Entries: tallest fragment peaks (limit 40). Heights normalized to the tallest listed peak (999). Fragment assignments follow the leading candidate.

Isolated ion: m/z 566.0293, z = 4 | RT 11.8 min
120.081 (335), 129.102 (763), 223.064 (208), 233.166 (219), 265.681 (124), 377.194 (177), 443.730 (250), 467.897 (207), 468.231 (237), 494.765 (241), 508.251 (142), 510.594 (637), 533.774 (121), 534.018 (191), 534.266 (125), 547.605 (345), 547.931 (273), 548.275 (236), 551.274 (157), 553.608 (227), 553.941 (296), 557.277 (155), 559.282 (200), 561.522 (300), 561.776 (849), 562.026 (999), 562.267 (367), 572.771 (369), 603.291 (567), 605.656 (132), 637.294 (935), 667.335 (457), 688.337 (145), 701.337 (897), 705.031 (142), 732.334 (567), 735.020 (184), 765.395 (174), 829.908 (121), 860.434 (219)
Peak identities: y8^2+ = 443.730, y9^2+ +E = 508.251, y10^2+ +E = 572.771, y11^2+ +E = 637.294, y12^2+ +K = 701.337, y12^3+ = 467.897, y13^2+ +K = 765.395, y13^3+ = 510.594, y14^2+ +E = 829.908, y14^3+ = 553.608, b3 +RGY = 377.194, b5 +PE = 603.291, b6 +E = 732.334, b7 +K = 860.434, b8^2+ +K = 494.765, b9^2+ +E = 559.282, b11^2+ +EE = 688.337, prec-H2O^4+ = 561.522, prec-NH3^4+ = 561.776, y12^3+ isotope = 468.231, y14^3+ isotope = 553.941, prec-NH3^4+ isotope = 562.026
Proposed sequence: RGYPEEKKEEEGSANRRPE [good]
Chemical formula: C93H149N31O35; Precursor error: +2.1 ppm; Bonds covered: 8 of 18; Protein match: Chromogranin-A (CHGA, P10645); Location: 412-430; Observed mass: 2260.088 Da

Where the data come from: Sample organism: Homo sapiens. Sample conditions: genotype: CPE knockout. Undigested sample; no protease applied. Acquisition instrument: Orbitrap Exploris 480.